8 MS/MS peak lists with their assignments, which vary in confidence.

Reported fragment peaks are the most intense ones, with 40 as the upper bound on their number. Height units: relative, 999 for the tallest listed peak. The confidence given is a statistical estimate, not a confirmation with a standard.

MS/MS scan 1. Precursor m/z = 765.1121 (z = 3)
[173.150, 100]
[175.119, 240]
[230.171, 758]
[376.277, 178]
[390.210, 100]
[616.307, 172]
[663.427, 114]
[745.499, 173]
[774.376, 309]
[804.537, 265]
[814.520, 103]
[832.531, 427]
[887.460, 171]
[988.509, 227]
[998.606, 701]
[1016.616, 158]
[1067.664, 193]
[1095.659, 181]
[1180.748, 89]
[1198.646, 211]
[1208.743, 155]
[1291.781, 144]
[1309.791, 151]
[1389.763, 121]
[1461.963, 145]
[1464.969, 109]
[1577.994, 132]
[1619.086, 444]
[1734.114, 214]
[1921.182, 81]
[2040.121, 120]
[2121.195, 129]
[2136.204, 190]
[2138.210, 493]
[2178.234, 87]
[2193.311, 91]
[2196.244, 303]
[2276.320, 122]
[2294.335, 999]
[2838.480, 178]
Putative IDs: unknown

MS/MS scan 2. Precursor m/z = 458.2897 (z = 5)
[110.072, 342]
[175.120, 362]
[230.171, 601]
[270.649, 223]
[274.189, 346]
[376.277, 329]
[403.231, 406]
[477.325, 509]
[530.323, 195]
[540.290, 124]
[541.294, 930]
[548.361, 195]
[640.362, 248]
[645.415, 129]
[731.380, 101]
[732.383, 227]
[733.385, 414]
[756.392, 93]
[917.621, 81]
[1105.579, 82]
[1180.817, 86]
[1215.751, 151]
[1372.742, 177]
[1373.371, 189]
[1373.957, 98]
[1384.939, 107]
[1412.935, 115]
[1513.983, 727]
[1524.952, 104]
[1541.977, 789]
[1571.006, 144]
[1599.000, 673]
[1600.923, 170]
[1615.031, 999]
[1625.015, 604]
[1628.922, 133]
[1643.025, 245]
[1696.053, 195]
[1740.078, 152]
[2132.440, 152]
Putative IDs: {"[TMT6plex]-RK[TMT6plex]PK[TMT6plex]SQETPATK[TMT6plex]": "85%", "something else": "15%"}
Mass error: -3.2 ppm | Protein's organism: Homo sapiens
Assigned peaks:
ion	m/z
cleaved tag	230.171
y1	376.277
y2	477.325
y3	548.361
y4	645.415
b4-NH3	1180.817
a6	1384.939
b6	1412.935
a7	1513.983
b7-NH3	1524.952
b7	1541.977
a8	1615.031
b8-H2O	1625.015
b8	1643.025
b9	1740.078

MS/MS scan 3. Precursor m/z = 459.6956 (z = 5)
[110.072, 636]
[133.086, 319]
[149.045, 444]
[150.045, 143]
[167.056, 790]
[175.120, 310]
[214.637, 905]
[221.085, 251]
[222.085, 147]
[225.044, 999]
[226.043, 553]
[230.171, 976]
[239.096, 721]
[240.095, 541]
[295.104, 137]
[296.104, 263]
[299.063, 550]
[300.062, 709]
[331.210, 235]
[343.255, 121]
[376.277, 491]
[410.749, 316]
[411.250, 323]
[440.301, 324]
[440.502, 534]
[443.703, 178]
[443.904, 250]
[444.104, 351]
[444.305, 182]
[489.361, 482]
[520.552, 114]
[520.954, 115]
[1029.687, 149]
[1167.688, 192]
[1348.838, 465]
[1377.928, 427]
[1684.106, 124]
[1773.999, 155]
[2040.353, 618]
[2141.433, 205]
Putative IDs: not identified

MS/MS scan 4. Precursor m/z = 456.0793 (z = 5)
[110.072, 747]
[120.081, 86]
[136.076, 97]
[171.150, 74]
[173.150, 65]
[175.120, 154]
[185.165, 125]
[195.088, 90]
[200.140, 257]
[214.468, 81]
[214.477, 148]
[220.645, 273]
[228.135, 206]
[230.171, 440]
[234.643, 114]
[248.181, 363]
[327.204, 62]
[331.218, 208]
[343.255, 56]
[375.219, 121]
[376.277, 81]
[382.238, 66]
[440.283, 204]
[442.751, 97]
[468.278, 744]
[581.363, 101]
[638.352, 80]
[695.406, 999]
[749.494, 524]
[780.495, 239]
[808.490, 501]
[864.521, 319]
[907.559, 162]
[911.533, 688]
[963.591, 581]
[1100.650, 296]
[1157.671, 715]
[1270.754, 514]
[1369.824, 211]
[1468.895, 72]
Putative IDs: {"[TMT6plex]-LHSLQVLVLSNNALRTLR": "55%", "something else": "45%"}
Assigned peaks:
ion	m/z
Imm-H	110.072
y1	175.120
cleaved tag	230.171
b1	343.255
a5	780.495
b5	808.490
b6	907.559
y10	1157.671
y12	1369.824
y13	1468.895

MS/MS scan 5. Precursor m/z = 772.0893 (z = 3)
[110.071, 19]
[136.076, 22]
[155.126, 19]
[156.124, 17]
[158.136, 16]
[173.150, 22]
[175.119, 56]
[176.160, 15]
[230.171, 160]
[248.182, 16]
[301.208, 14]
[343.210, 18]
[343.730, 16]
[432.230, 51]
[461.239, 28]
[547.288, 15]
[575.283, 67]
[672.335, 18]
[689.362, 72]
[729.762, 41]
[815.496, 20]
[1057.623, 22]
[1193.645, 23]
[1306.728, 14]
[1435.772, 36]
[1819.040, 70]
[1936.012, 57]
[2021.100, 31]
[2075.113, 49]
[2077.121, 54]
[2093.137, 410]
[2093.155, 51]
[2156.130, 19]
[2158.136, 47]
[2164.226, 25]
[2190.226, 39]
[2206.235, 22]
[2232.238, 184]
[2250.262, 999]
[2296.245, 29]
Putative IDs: {"[TMT6plex]-SDTSSK[TMT6plex]EIEEAM[Oxidation]K[TMT6plex]R": "90%"}
Mass error: +0.3 ppm | Protein's organism: Homo sapiens
Assigned peaks:
ion	m/z
y1	175.119
cleaved tag	230.171
b2	432.230
y5-CH4SO	815.496
y7-CH4SO	1057.623
b7	1193.645
b8	1306.728
b9	1435.772
y12-CH4SO	1819.040

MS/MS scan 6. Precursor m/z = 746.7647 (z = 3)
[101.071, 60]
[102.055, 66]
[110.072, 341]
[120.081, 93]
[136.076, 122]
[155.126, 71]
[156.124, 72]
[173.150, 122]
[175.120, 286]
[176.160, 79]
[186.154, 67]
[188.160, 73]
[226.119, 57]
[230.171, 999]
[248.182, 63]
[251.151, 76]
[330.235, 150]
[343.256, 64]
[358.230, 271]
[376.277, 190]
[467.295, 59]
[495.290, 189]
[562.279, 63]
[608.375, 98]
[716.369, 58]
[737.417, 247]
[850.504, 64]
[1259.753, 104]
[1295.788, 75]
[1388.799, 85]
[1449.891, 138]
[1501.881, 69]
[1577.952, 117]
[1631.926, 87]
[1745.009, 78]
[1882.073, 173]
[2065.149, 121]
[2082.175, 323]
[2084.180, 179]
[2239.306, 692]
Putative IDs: {"[TMT6plex]-QHLEIELK[TMT6plex]QVMQQR": "99%"}
Mass error: +0.1 ppm | Protein's organism: Homo sapiens
Assigned peaks:
ion	m/z
Imm-Q	101.071
Imm-E	102.055
Imm-H	110.072
y1	175.120
cleaved tag	230.171
a1	330.235
b1	358.230
a2	467.295
b2	495.290
y4	562.279
b3	608.375
b4	737.417
b5	850.504
y8	1259.753
y9	1388.799
b8	1449.891
y10	1501.881
b9	1577.952

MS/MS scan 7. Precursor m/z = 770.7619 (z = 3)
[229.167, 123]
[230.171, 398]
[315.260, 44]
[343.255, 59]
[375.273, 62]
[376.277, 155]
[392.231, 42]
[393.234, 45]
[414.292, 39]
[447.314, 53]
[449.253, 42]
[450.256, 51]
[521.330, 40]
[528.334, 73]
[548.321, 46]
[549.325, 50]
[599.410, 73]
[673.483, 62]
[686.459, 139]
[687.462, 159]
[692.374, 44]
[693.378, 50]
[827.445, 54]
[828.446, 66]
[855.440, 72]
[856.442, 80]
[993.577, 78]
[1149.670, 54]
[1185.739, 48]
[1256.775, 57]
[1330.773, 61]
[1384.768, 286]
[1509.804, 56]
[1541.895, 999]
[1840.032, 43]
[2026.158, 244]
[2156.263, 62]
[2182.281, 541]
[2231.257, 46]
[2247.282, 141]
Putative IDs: {"[TMT6plex]-LANVM[Oxidation]M[Oxidation]GPYRQDLLAK[TMT6plex]": "90%"}
Mass error: -0.1 ppm | Protein's organism: Homo sapiens
Assigned peaks:
ion	m/z
cleaved tag	230.171
a1	315.260
b1	343.255
y1	376.277
b2	414.292
y2	447.314
b3	528.334
y4	673.483

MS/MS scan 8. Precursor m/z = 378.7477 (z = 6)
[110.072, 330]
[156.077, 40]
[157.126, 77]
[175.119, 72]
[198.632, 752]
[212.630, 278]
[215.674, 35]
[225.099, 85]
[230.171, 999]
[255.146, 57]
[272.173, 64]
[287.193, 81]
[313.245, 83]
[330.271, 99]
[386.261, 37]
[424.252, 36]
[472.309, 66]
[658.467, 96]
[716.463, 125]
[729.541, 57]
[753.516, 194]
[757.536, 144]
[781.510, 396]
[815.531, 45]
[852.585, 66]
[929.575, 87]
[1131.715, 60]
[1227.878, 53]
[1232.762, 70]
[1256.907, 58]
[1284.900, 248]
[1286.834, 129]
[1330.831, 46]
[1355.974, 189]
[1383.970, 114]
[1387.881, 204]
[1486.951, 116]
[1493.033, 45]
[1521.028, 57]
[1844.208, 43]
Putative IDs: {"[TMT6plex]-GHK[TMT6plex]VTK[TMT6plex]NVSK[TMT6plex]PR": "99%"}
Mass error: +0.7 ppm | Protein's organism: Homo sapiens
Assigned peaks:
ion	m/z
Imm-H	110.072
y1	175.119
b2 2+	212.630
cleaved tag	230.171
y2-NH3	255.146
y2	272.173
b1	287.193
b2	424.252
y4	716.463
a3	753.516
b3	781.510
y5	815.531
y6	929.575
y7	1286.834
y8	1387.881
y9	1486.951
y10	1844.208

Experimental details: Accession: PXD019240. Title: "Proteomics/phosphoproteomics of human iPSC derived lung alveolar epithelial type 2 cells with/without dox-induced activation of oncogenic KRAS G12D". Sample origin: Homo sapiens. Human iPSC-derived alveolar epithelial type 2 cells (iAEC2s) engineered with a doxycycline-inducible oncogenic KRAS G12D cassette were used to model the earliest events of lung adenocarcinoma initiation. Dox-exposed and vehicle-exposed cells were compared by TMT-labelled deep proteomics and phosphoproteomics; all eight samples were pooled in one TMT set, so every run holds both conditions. Peptides were generated by digestion with trypsin. Source instrument: Q Exactive HF-X. Fragments with a clear isotope pattern were recalculated as singly charged ions.